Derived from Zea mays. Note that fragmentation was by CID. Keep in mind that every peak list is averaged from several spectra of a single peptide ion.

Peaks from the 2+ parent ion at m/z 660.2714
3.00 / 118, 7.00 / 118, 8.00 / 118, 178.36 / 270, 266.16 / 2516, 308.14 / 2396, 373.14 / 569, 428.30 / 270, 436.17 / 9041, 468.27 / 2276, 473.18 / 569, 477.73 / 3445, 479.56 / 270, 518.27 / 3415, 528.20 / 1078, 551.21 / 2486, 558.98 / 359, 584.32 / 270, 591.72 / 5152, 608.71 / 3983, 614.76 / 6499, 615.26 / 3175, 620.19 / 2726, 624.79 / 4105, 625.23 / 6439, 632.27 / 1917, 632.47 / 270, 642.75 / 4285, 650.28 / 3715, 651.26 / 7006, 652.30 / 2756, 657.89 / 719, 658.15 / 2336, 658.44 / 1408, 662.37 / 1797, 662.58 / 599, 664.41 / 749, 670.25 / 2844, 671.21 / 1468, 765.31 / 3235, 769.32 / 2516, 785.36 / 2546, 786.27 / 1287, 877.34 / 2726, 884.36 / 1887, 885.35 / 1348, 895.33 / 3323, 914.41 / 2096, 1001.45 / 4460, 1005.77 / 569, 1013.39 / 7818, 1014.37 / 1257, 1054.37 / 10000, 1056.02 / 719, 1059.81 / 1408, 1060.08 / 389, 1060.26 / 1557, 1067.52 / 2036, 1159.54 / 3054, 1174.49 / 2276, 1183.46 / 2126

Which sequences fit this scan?
  HKC[Carbamidomethyl]EDVDEC[Carbamidomethyl]K: very strong

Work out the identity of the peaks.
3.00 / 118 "unassigned", 7.00 / 118 "unassigned", 8.00 / 118 "unassigned", 178.36 / 270 "unassigned", 266.16 / 2516 "b2+", 308.14 / 2396 "unassigned", 373.14 / 569 "unassigned", 428.30 / 270 "unassigned", 436.17 / 9041 "y3+", 468.27 / 2276 "unassigned", 473.18 / 569 "unassigned", 477.73 / 3445 "unassigned", 479.56 / 270 "unassigned", 518.27 / 3415 "unassigned", 528.20 / 1078 "unassigned", 551.21 / 2486 "y4+", 558.98 / 359 "unassigned", 584.32 / 270 "unassigned", 591.72 / 5152 "y9++", 608.71 / 3983 "unassigned", 614.76 / 6499 "unassigned", 615.26 / 3175 "unassigned", 620.19 / 2726 "unassigned", 624.79 / 4105 "unassigned", 625.23 / 6439 "unassigned", 632.27 / 1917 "y5-H2O+", 632.47 / 270 "unassigned", 642.75 / 4285 "unassigned", 650.28 / 3715 "y5+", 651.26 / 7006 "p-H2O++", 652.30 / 2756 "unassigned", 657.89 / 719 "unassigned", 658.15 / 2336 "unassigned", 658.44 / 1408 "unassigned", 662.37 / 1797 "unassigned", 662.58 / 599 "unassigned", 664.41 / 749 "unassigned", 670.25 / 2844 "b5+", 671.21 / 1468 "unassigned", 765.31 / 3235 "y6+", 769.32 / 2516 "b6+", 785.36 / 2546 "unassigned", 786.27 / 1287 "unassigned", 877.34 / 2726 "y7-NH3+", 884.36 / 1887 "b7+", 885.35 / 1348 "b7+ isotope", 895.33 / 3323 "unassigned", 914.41 / 2096 "unassigned", 1001.45 / 4460 "unassigned", 1005.77 / 569 "unassigned", 1013.39 / 7818 "b8+", 1014.37 / 1257 "unassigned", 1054.37 / 10000 "y8+", 1056.02 / 719 "unassigned", 1059.81 / 1408 "unassigned", 1060.08 / 389 "unassigned", 1060.26 / 1557 "unassigned", 1067.52 / 2036 "unassigned", 1159.54 / 3054 "unassigned", 1174.49 / 2276 "unassigned", 1183.46 / 2126 "unassigned"

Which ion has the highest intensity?
The signal at m/z 1054.37 is annotated y8+: the last 8 residues (CEDVDECK), charge 1+.